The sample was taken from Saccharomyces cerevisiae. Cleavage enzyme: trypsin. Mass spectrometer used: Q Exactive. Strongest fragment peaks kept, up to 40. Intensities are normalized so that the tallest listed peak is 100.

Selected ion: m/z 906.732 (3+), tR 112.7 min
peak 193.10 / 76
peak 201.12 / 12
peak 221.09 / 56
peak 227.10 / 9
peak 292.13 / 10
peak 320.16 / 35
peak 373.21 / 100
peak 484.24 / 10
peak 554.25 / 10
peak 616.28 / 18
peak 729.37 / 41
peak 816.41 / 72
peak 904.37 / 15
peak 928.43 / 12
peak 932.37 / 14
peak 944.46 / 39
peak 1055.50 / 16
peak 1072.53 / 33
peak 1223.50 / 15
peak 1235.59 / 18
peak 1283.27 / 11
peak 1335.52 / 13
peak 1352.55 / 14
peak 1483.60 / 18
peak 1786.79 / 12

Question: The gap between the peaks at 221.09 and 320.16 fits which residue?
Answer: The step is 99.07; valine (V) has residue mass 99.07 and matches it.

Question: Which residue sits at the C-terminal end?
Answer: Lysine, symbol K.

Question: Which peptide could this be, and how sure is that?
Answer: GYVTDMQHYQEMYQQSINEPEK (99%)

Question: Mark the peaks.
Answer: 193.10 is a2 | 201.12 is internal-VT | 221.09 is b2 | 227.10 is internal-EP | 292.13 is internal-YQ | 320.16 is b3 | 373.21 is y3 | 484.24 is y4-18 | 616.28 is y5 | 729.37 is y6 | 816.41 is y7 | 944.46 is y8 | 1055.50 is y9-17 | 1072.53 is y9 | 1223.50 is b10 | 1235.59 is y10 | 1335.52 is b11-17 | 1352.55 is b11 | 1483.60 is b12 | 1786.79 is y14

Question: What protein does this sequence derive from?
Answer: Acetyl-coenzyme A synthetase 2 (ACS2, P52910), residues 32 to 53.

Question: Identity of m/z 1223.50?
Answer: The annotation at m/z 1223.50 is b10, which stands for the first 10 residues (GYVTDMQHYQ), charge 1+.